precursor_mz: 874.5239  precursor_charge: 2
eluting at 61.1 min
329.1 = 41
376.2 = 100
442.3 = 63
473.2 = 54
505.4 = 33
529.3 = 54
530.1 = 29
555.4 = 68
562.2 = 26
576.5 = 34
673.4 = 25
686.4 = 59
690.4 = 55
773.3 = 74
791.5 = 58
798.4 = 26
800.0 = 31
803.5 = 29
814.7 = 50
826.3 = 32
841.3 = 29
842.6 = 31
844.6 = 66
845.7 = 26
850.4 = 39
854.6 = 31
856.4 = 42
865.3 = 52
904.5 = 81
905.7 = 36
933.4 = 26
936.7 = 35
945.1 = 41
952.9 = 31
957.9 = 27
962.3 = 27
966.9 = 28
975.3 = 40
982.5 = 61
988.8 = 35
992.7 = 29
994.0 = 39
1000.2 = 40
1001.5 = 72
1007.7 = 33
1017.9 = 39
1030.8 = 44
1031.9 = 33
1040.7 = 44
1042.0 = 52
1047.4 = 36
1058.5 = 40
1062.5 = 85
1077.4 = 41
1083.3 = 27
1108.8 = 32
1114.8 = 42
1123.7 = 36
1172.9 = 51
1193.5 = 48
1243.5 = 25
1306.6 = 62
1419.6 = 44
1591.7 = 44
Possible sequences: {"(tmt)-VILMSATLNAEK(tmt)": 0.99}
Mods: a TMT 6/10/11-plex tag on the N-terminus and a TMT 6/10/11-plex tag on K12
Chemical formula: C72[13C]8H140N16[15N]2O22S
Calculated mass: 1747.0319 Da
Mass error: +0.7 ppm
Backbone bonds with an ion: 11 of 11
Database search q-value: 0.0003
Species: Homo sapiens
Precursor neutral mass: 1747.033 Da
Order not shown by the fragments: none
Labelled peaks: 376.2 y1, 505.4 y2, 576.5 y3, 690.4 y4, 803.5 y5, 904.5 y6, 1062.5 y8, 1193.5 y9, 1306.6 y10, 1419.6 y11, 329.1 b1, 442.3 b2, 555.4 b3, 686.4 b4, 773.3 b5, 1243.5 b10, 673.4 y4-NH3, 865.3 p-H2O^2, 905.7 y6+i

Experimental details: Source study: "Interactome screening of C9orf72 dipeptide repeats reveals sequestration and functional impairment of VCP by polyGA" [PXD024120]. Origin (species): Homo sapiens. Conditions of this sample: strain: HEK293T; material: cells; extract: streptavidin pull-down of biotinylated proteins; mixed conditions: BioID2 alone, BioID2-polyGP, -polyGA, -polyPA, -polyGR, -polyPR, pools. The proteins underwent trypsin digestion. The fragmentation method was CID, and the measurements were made on Orbitrap Fusion Lumos. MS2 resolution: low (0.5 m/z tolerance).